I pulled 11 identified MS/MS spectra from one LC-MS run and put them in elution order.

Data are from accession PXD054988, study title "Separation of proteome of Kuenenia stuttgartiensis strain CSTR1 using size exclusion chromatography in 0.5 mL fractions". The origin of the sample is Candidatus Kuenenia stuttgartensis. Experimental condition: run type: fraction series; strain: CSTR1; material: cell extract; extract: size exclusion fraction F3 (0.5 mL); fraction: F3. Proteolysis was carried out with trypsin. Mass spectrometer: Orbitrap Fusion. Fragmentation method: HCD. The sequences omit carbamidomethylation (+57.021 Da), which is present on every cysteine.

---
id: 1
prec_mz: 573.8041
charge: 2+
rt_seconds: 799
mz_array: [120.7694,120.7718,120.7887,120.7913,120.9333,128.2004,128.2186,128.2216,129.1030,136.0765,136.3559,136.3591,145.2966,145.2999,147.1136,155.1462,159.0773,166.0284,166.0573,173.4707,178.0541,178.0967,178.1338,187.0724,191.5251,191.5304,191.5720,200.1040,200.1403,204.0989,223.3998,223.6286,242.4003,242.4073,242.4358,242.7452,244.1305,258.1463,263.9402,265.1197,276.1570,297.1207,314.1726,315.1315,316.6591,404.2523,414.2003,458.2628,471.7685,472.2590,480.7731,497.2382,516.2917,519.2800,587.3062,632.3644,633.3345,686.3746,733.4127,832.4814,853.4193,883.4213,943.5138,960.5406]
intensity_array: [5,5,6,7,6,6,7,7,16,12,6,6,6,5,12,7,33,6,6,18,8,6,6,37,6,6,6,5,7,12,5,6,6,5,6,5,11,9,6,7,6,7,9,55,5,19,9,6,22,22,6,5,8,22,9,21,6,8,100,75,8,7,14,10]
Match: DAQVTIDKEK - 99%
Matched peaks:
| m/z | ion |
|---|---|
| 147.1136 | y1 |
| 276.1570 | y2 |
| 404.2523 | y3 |
| 519.2800 | y4 |
| 632.3644 | y5 |
| 733.4127 | y6 |
| 832.4814 | y7 |
| 960.5406 | y8 |
| 480.7731 | y8^2+ |
| 516.2917 | y9^2+ |
| 187.0724 | b2 |
| 315.1315 | b3 |
| 414.2003 | b4 |
| 129.1030 | y1-H2O |
| 258.1463 | y2-H2O |
| 943.5138 | y8-NH3 |
| 471.7685 | y8-H2O^2+ |
| 472.2590 | y8-NH3^2+ |
| 297.1207 | b3-H2O |
| 497.2382 | b5-H2O |
| 159.0773 | a2 |
| 200.1040 | int AQ |
| 244.1305 | int DK |
| 458.2628 | int TIDK |

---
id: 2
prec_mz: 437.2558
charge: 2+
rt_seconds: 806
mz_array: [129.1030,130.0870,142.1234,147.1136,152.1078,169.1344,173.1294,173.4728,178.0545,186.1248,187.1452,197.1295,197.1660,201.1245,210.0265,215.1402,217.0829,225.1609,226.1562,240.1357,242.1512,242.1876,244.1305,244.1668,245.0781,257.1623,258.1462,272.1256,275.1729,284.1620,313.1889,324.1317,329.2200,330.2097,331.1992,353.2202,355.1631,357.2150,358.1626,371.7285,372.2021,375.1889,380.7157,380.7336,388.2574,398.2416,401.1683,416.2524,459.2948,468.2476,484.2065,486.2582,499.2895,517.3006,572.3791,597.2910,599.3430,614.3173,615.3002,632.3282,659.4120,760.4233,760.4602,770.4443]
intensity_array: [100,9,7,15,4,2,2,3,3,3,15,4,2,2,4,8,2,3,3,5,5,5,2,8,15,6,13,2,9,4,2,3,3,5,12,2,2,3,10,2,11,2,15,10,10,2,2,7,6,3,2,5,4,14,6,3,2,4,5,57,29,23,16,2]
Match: LKDELQK - 99%
Matched peaks:
| m/z | ion |
|---|---|
| 147.1136 | y1 |
| 275.1729 | y2 |
| 388.2574 | y3 |
| 517.3006 | y4 |
| 632.3282 | y5 |
| 760.4233 | y6 |
| 380.7157 | y6^2+ |
| 242.1876 | b2 |
| 357.2150 | b3 |
| 486.2582 | b4 |
| 599.3430 | b5 |
| 129.1030 | y1-H2O |
| 130.0870 | y1-NH3 |
| 257.1623 | y2-H2O |
| 258.1462 | y2-NH3 |
| 499.2895 | y4-H2O |
| 614.3173 | y5-H2O |
| 615.3002 | y5-NH3 |
| 372.2021 | y6-NH3^2+ |
| 225.1609 | b2-NH3 |
| 468.2476 | b4-H2O |
| 329.2200 | a3 |
| 358.1626 | int DEL |

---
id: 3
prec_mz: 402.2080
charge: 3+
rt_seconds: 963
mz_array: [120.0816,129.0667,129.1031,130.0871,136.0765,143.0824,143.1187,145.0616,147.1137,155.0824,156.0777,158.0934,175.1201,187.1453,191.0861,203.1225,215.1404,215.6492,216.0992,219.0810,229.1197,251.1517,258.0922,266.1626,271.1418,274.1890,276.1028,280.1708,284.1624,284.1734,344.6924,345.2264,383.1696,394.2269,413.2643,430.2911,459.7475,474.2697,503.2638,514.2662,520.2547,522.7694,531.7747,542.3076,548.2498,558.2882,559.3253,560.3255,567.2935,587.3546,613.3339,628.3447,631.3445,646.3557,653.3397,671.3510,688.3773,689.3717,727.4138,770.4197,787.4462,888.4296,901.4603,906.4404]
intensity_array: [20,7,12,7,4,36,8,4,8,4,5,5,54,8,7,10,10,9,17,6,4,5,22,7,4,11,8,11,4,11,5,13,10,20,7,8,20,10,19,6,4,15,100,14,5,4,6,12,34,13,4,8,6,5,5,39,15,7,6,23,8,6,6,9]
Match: AAGSMVEEVRR - 99%
Matched peaks:
| m/z | ion |
|---|---|
| 175.1201 | y1 |
| 430.2911 | y3 |
| 215.6492 | y3^2+ |
| 280.1708 | y4^2+ |
| 688.3773 | y5 |
| 344.6924 | y5^2+ |
| 787.4462 | y6 |
| 394.2269 | y6^2+ |
| 459.7475 | y7^2+ |
| 503.2638 | y8^2+ |
| 531.7747 | y9^2+ |
| 567.2935 | y10^2+ |
| 143.0824 | b2 |
| 158.0934 | y1-NH3 |
| 413.2643 | y3-NH3 |
| 542.3076 | y4-NH3 |
| 671.3510 | y5-NH3 |
| 770.4197 | y6-NH3 |
| 901.4603 | y7-NH3 |
| 522.7694 | y9-H2O^2+ |
| 558.2882 | y10-H2O^2+ |
| 129.0667 | int AG |
| 145.0616 | int GS |
| 191.0861 | int SM-CO |
| 216.0992 | int AGS |
| 219.0810 | int SM |
| 229.1197 | int VE |
| 258.0922 | int GSM-H2O |
| 276.1028 | int GSM |
| 514.2662 | int EEVR |

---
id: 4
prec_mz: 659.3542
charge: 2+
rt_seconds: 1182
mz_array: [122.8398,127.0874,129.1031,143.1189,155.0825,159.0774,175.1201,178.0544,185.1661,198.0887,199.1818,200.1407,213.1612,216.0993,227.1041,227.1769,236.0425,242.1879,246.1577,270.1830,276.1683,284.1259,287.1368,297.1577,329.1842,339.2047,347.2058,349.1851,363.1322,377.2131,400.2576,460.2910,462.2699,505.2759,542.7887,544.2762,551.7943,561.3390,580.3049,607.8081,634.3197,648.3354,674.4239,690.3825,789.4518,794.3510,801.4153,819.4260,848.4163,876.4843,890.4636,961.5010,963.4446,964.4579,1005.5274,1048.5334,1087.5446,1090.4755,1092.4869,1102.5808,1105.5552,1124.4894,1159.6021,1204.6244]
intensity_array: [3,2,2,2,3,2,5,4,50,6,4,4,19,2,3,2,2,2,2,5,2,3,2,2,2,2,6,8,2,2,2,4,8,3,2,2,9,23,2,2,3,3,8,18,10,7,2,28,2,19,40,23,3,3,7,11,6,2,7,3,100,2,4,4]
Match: LVGSAAEETITAR - 99%
Matched peaks:
| m/z | ion |
|---|---|
| 175.1201 | y1 |
| 246.1577 | y2 |
| 347.2058 | y3 |
| 460.2910 | y4 |
| 561.3390 | y5 |
| 690.3825 | y6 |
| 819.4260 | y7 |
| 890.4636 | y8 |
| 961.5010 | y9 |
| 1048.5334 | y10 |
| 1105.5552 | y11 |
| 1204.6244 | y12 |
| 213.1612 | b2 |
| 270.1830 | b3 |
| 801.4153 | y7-H2O |
| 1087.5446 | y11-H2O |
| 544.2762 | y11-H2O^2+ |
| 339.2047 | b4-H2O |
| 185.1661 | a2 |
| 242.1879 | a3 |
| 159.0774 | int SA |
| 198.0887 | int GSA-H2O |
| 216.0993 | int GSA |
| 287.1368 | int GSAA |

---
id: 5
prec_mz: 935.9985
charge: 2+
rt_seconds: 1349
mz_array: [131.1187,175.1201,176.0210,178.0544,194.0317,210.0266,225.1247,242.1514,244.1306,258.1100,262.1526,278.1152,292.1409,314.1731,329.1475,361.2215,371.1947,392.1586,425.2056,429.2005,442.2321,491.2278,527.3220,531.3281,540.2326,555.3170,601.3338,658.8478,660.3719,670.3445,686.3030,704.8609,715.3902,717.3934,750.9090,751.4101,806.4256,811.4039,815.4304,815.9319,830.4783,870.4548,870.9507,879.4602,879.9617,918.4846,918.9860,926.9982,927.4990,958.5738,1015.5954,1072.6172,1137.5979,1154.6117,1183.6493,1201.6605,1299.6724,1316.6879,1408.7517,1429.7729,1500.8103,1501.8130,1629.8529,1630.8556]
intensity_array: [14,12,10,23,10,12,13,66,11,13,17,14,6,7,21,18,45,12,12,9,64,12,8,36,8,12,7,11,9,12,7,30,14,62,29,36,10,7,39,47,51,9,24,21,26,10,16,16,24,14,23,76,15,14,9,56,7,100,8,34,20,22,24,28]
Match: IQEAIDEGGKLGEGIVSR - 99%
Matched peaks:
| m/z | ion |
|---|---|
| 175.1201 | y1 |
| 262.1526 | y2 |
| 361.2215 | y3 |
| 531.3281 | y5 |
| 660.3719 | y6 |
| 717.3934 | y7 |
| 830.4783 | y8 |
| 958.5738 | y9 |
| 1015.5954 | y10 |
| 1072.6172 | y11 |
| 1201.6605 | y12 |
| 601.3338 | y12^2+ |
| 1316.6879 | y13 |
| 658.8478 | y13^2+ |
| 1429.7729 | y14 |
| 715.3902 | y14^2+ |
| 1500.8103 | y15 |
| 750.9090 | y15^2+ |
| 1629.8529 | y16 |
| 815.4304 | y16^2+ |
| 879.4602 | y17^2+ |
| 242.1514 | b2 |
| 371.1947 | b3 |
| 442.2321 | b4 |
| 555.3170 | b5 |
| 670.3445 | b6 |
| 1154.6117 | b11 |
| 1183.6493 | y12-H2O |
| 1299.6724 | y13-NH3 |
| 806.4256 | y16-H2O^2+ |
| 870.4548 | y17-H2O^2+ |
| 870.9507 | y17-NH3^2+ |
| 225.1247 | b2-NH3 |
| 425.2056 | b4-NH3 |
| 527.3220 | a5 |
| 926.9982 | parent-H2O^2+ |
| 258.1100 | int QE |
| 314.1731 | int EAI |
| 329.1475 | int QEA |
| 429.2005 | int EAID |
| 751.4101 | y15^2+ M+1 |
| 815.9319 | y16^2+ M+1 |
| 879.9617 | y17^2+ M+1 |
| 927.4990 | parent-H2O^2+ M+1 |
| 1501.8130 | y15 M+1 |
| 1630.8556 | y16 M+1 |

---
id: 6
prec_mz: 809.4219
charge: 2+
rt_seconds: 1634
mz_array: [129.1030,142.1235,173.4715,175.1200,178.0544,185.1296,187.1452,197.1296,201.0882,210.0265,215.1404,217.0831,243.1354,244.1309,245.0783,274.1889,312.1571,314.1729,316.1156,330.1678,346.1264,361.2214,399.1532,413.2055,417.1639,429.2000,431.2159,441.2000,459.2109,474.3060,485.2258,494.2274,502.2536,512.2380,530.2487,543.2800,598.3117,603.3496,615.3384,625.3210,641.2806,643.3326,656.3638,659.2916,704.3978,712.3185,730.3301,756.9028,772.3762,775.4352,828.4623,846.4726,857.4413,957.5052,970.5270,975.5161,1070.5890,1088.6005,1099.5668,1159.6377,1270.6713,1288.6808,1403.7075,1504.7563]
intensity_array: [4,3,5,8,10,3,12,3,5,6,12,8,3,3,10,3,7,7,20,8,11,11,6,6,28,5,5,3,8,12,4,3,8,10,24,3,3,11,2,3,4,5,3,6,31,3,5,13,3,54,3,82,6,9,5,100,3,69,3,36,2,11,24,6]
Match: ITDEALEAATELSVR - 99%
Matched peaks:
| m/z | ion |
|---|---|
| 175.1200 | y1 |
| 274.1889 | y2 |
| 361.2214 | y3 |
| 474.3060 | y4 |
| 603.3496 | y5 |
| 704.3978 | y6 |
| 775.4352 | y7 |
| 846.4726 | y8 |
| 975.5161 | y9 |
| 1088.6005 | y10 |
| 1159.6377 | y11 |
| 1288.6808 | y12 |
| 1403.7075 | y13 |
| 1504.7563 | y14 |
| 215.1404 | b2 |
| 330.1678 | b3 |
| 459.2109 | b4 |
| 530.2487 | b5 |
| 643.3326 | b6 |
| 772.3762 | b7 |
| 828.4623 | y8-H2O |
| 957.5052 | y9-H2O |
| 1070.5890 | y10-H2O |
| 1270.6713 | y12-H2O |
| 197.1296 | b2-H2O |
| 312.1571 | b3-H2O |
| 441.2000 | b4-H2O |
| 512.2380 | b5-H2O |
| 625.3210 | b6-H2O |
| 187.1452 | a2 |
| 431.2159 | a4 |
| 502.2536 | a5 |
| 615.3384 | a6 |
| 185.1296 | int AL |
| 201.0882 | int EA |
| 217.0831 | int TD |
| 243.1354 | int LE |
| 244.1309 | int AAT |
| 245.0783 | int DE |
| 314.1729 | int EAL |
| 316.1156 | int DEA |
| 346.1264 | int TDE |
| 417.1639 | int TDEA |
| 429.2000 | int DEAL |

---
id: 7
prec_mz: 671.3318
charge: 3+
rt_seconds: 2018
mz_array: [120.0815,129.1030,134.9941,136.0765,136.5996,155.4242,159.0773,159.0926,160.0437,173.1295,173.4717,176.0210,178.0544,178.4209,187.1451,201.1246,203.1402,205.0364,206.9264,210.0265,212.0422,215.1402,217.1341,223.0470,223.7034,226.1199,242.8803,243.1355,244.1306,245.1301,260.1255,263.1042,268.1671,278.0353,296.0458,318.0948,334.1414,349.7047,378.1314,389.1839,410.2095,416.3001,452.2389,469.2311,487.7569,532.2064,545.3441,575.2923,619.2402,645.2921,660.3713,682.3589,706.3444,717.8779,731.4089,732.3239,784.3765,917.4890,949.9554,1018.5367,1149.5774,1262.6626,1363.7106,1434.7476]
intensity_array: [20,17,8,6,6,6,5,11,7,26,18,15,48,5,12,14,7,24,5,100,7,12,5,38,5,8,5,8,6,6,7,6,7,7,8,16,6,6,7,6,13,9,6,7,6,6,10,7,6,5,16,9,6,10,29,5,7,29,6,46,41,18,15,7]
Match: LSDDFATLMTWADEIRK - 99%
Matched peaks:
| m/z | ion |
|---|---|
| 416.3001 | y3 |
| 545.3441 | y4 |
| 660.3713 | y5 |
| 731.4089 | y6 |
| 917.4890 | y7 |
| 1018.5367 | y8 |
| 1149.5774 | y9 |
| 575.2923 | y9^2+ |
| 1262.6626 | y10 |
| 1363.7106 | y11 |
| 682.3589 | y11^2+ |
| 1434.7476 | y12 |
| 717.8779 | y12^2+ |
| 949.9554 | y16^2+ |
| 201.1246 | b2 |
| 129.1030 | y1-H2O |
| 732.3239 | b7-H2O |
| 173.1295 | a2 |
| 318.0948 | int SDD |
| 334.1414 | int DFA |
| 378.1314 | int DDF |
| 120.0815 | immonium F |
| 159.0926 | immonium W |

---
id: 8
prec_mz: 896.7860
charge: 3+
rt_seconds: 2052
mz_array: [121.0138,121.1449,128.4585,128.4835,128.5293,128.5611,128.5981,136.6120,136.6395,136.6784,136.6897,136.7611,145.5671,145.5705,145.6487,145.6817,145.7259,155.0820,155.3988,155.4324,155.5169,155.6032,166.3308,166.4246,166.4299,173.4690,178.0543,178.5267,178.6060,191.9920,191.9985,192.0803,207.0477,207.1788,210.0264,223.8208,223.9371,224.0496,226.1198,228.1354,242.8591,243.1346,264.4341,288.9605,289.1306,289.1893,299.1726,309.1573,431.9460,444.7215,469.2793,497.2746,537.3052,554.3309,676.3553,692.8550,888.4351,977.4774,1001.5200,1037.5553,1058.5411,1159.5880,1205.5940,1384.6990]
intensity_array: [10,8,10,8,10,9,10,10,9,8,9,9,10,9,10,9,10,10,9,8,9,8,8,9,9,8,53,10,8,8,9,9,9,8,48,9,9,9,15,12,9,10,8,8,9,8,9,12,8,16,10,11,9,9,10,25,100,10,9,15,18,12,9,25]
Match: GVAAYLGMDVIDVPGATGLPDTDIEAK - 90%
Matched peaks:
| m/z | ion |
|---|---|
| 676.3553 | y6 |
| 888.4351 | y8 |
| 444.7215 | y8^2+ |
| 1001.5200 | y9 |
| 1058.5411 | y10 |
| 1159.5880 | y11 |
| 1384.6990 | y14 |
| 692.8550 | y14^2+ |
| 228.1354 | b3 |
| 299.1726 | b4 |
| 977.4774 | b10 |
| 1205.5940 | b12 |
| 226.1198 | int PGA |
| 497.2746 | int PGATGL |

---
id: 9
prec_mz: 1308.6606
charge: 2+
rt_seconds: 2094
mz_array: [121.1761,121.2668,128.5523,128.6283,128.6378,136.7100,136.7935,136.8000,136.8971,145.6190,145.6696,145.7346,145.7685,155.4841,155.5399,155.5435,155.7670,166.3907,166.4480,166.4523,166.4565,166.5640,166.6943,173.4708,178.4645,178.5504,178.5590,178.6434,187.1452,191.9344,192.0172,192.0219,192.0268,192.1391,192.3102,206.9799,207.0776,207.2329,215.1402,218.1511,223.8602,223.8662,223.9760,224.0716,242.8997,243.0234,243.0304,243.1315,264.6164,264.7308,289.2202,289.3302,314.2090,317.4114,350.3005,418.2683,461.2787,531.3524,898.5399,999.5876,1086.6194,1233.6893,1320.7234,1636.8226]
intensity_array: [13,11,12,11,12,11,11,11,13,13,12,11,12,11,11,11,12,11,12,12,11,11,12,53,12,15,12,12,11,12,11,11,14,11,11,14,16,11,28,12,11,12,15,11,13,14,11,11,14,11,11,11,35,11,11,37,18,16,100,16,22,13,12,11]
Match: TLVFLSDGFDNSSFSTPGNVISLAK - 99%
Matched peaks:
| m/z | ion |
|---|---|
| 218.1511 | y2 |
| 418.2683 | y4 |
| 531.3524 | y5 |
| 898.5399 | y9 |
| 999.5876 | y10 |
| 1086.6194 | y11 |
| 1233.6893 | y12 |
| 1320.7234 | y13 |
| 1636.8226 | y16 |
| 215.1402 | b2 |
| 314.2090 | b3 |
| 461.2787 | b4 |
| 187.1452 | a2 |

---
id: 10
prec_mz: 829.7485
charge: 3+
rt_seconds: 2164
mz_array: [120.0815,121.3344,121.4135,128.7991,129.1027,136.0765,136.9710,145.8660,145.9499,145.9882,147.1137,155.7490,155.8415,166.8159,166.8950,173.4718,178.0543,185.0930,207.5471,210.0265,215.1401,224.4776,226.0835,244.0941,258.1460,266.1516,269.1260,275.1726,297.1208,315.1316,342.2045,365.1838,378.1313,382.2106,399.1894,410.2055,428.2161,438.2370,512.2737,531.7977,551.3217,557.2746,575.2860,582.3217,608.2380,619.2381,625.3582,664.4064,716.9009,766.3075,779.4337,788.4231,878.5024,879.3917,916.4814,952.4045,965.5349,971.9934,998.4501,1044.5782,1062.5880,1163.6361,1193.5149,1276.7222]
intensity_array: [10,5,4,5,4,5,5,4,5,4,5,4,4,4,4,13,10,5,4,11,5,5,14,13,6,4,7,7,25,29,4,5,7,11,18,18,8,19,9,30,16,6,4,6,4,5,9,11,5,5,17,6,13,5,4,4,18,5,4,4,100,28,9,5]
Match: ENALFDDFTGTLTPSVDILYQK - 99%
Matched peaks:
| m/z | ion |
|---|---|
| 147.1137 | y1 |
| 275.1726 | y2 |
| 438.2370 | y3 |
| 551.3217 | y4 |
| 664.4064 | y5 |
| 779.4337 | y6 |
| 878.5024 | y7 |
| 965.5349 | y8 |
| 1062.5880 | y9 |
| 531.7977 | y9^2+ |
| 1163.6361 | y10 |
| 582.3217 | y10^2+ |
| 1276.7222 | y11 |
| 244.0941 | b2 |
| 315.1316 | b3 |
| 428.2161 | b4 |
| 575.2860 | b5 |
| 952.4045 | b8 |
| 129.1027 | y1-H2O |
| 258.1460 | y2-NH3 |
| 1044.5782 | y9-H2O |
| 226.0835 | b2-H2O |
| 297.1208 | b3-H2O |
| 410.2055 | b4-H2O |
| 557.2746 | b5-H2O |
| 1193.5149 | b11-H2O |
| 185.0930 | int PS |
| 215.1401 | int TL |
| 342.2045 | int DIL |
| 378.1313 | int FDD |
| 399.1894 | int PSVD |
| 512.2737 | int PSVDI |
| 625.3582 | int PSVDIL |
| 120.0815 | immonium F |
| 136.0765 | immonium Y |

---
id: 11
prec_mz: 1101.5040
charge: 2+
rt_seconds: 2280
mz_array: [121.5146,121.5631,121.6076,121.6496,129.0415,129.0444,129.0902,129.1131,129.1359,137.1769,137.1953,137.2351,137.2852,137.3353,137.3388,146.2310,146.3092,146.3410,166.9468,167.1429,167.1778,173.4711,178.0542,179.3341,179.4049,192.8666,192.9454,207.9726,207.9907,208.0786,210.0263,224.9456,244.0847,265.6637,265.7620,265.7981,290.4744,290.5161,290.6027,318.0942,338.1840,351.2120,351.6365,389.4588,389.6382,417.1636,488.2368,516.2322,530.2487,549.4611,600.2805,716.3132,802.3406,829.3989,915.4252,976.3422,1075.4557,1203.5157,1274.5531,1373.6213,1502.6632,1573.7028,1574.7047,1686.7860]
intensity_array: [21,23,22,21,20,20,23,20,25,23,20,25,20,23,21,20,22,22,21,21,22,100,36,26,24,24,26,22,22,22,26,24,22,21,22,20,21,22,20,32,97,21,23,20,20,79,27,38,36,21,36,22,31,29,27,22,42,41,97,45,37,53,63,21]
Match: VSDDVIAEVAQCLSDFDYR - 99%
Matched peaks:
| m/z | ion |
|---|---|
| 338.1840 | y2 |
| 600.2805 | y4 |
| 802.3406 | y6 |
| 915.4252 | y7 |
| 1075.4557 | y8 |
| 1203.5157 | y9 |
| 1274.5531 | y10 |
| 1373.6213 | y11 |
| 1502.6632 | y12 |
| 1573.7028 | y13 |
| 1686.7860 | y14 |
| 417.1636 | b4 |
| 516.2322 | b5 |
| 829.3989 | b8 |
| 488.2368 | a5 |
| 318.0942 | int SDD |
| 129.1131 | immonium R |
| 1574.7047 | y13 M+1 |